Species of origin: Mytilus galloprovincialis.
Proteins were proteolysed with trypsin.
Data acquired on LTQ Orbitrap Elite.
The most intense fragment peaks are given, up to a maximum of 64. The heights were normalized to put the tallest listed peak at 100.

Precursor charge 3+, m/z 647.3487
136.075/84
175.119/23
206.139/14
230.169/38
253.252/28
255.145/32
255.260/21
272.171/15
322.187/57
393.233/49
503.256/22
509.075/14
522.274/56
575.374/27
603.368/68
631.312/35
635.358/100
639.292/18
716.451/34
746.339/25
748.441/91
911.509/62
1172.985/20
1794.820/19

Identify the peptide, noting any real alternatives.
  (tmt)-YELLYIAVDQGSSPR: near certain

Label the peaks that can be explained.
136.075 -> immonium Y, 175.119 -> y1, 230.169 -> whole tag, 255.145 -> y2-NH3, 272.171 -> y2, 393.233 -> b1, 503.256 -> y5, 522.274 -> b2, 631.312 -> y6, 635.358 -> b3, 746.339 -> y7, 748.441 -> b4, 911.509 -> b5